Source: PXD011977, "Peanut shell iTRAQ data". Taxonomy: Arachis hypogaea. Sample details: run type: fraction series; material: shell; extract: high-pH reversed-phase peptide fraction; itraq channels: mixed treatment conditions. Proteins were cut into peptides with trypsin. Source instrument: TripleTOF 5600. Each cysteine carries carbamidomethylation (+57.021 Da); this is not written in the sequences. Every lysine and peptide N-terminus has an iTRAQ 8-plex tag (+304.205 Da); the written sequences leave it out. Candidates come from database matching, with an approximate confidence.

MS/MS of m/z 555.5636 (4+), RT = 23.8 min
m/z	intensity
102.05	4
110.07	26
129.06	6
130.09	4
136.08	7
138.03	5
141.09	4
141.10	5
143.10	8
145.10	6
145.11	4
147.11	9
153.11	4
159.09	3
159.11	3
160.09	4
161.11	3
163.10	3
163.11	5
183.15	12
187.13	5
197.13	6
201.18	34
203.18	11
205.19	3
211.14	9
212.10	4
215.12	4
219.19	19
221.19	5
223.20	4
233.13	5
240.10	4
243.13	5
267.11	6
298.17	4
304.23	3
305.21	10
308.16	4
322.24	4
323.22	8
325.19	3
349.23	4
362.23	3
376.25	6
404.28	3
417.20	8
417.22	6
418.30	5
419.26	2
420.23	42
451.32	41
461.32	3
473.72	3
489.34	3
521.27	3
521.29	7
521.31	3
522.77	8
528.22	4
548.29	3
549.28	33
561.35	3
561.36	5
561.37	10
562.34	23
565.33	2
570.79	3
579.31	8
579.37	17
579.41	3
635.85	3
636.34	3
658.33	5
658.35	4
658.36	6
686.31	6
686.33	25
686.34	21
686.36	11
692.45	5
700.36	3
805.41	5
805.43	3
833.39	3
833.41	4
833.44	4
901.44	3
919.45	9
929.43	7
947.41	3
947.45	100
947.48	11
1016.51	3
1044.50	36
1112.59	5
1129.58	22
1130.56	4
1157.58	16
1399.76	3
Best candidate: DEHFNPLLEQIQK
P(correct): 99%
Modified residues: only the fixed ones
Molecular formula: C86[13C]14H159N25[15N]2O29
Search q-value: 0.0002
Stretches of unproven order: none
Interpreted peaks: 451.32 -> y1, 579.37 -> y2, 692.45 -> y3, 420.23 -> b1, 549.28 -> b2, 686.34 -> b3, 833.41 -> b4, 417.22 -> b4(2+), 947.45 -> b5, 1044.50 -> b6, 1157.58 -> b7, 635.85 -> b8(2+), 700.36 -> b9(2+), 562.34 -> y2-NH3, 929.43 -> b5-H2O, 570.79 -> b7-NH3(2+), 521.29 -> a2, 658.35 -> a3, 805.41 -> a4, 919.45 -> a5, 1016.51 -> a6, 1129.58 -> a7, 183.15 -> int PL-CO, 211.14 -> int PL, 212.10 -> int NP, 243.13 -> int LE, 528.22 -> int EHFN, 102.05 -> immonium E, 110.07 -> immonium H, 305.21 -> cleaved tag